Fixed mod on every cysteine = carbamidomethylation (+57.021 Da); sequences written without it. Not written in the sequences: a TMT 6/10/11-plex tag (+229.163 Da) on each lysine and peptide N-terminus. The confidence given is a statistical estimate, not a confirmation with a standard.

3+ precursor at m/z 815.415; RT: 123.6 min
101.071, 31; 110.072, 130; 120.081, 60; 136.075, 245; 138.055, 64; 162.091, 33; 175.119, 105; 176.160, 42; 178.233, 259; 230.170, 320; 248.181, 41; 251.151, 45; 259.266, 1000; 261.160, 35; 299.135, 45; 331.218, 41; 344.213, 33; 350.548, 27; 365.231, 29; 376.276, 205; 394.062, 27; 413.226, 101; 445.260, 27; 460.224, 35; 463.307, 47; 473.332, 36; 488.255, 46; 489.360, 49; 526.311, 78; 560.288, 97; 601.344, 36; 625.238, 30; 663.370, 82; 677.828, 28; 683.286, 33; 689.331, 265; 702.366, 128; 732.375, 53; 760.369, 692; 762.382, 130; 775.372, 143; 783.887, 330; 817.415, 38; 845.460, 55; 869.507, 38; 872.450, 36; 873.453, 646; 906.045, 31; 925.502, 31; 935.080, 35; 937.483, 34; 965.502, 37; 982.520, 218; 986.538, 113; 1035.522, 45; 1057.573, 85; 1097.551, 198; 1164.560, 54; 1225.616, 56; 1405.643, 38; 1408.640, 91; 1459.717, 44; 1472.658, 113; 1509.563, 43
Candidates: {"NTDEALLAYQNGYVHLHTR": "highly likely"}
Chemical formula: C105[13C]4H167N30[15N]O33
Calculated monoisotopic mass: 2443.2447 Da
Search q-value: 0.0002
Species: Bacillus subtilis
Precursor neutral mass: 2443.223 Da
Residues the ladder does not order: Y9-N11, Y13-V14, H17-T18
Assignments: y1 (175.12); y3 (413.23); y4 (526.31); y5 (663.37); y7 (925.50); y8 (982.52); b1 (344.21); b2 (445.26); b3 (560.29); b4 (689.33); b5 (760.37); b6 (873.45); b7 (986.54); b8 (1057.57); y8-NH3 (965.50); a5 (732.38); a6 (845.46); HL internal (251.15); imm(Q) (101.07); imm(H) (110.07); imm(Y) (136.08); intact tag (230.17)

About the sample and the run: The material is from Bacillus subtilis PY79. Conditions of this sample: strain: PY79; material: mature spores; extract: high pH reversed-phase peptide fraction; fraction: 2. The protease here was trypsin. Spectra were acquired on Orbitrap Fusion.